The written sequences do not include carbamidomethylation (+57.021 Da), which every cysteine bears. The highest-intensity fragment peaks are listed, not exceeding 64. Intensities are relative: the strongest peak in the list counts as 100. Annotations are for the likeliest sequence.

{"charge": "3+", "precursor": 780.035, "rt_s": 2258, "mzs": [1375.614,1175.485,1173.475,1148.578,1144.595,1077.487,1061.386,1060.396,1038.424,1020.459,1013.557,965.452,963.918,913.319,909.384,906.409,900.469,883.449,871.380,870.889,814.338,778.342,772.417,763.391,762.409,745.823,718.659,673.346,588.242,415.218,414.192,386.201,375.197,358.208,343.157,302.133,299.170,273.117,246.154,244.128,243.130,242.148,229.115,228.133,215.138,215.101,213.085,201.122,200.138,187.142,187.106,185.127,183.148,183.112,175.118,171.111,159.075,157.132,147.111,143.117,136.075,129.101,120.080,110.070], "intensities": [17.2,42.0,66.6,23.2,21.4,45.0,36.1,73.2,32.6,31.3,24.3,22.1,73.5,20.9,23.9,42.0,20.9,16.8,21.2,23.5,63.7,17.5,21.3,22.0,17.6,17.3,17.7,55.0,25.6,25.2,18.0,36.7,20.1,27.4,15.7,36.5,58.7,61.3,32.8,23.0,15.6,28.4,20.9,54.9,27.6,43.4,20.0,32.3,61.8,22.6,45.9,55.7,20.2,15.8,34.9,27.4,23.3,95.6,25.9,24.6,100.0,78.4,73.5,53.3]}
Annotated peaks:
- y1, 175.118
- y2, 246.154
- y3, 375.197
- y6, 778.342
- y7, 909.384
- y8, 1038.424
- y9, 1175.485
- y9^2, 588.242
- y11, 1375.614
- y12^2, 745.823
- y13^2, 814.338
- y14^2, 870.889
- y15^2, 906.409
- y16^2, 963.918
- y17^2, 1020.459
- y18^2, 1077.487
- y18^3, 718.659
- b2, 185.127
- b3, 299.170
- a2, 157.132
- int NLD, 343.157
- int NLDA, 414.192
- immonium H, 110.070
Shortlist:
1. ALNLDAIHDTVHEMCKDEAR (prob. 99%)
PTMs: only the fixed ones
Share of listed intensity explained: 37%
Cleavages seen: 15 of 19

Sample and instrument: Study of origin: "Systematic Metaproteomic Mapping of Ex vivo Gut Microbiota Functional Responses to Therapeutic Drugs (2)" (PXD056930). The sample: organism: human gut metagenome; material: feces (ex vivo cultured gut microbiota). The enzyme used for digestion was trypsin. Measured on Orbitrap Exploris 480 (HCD).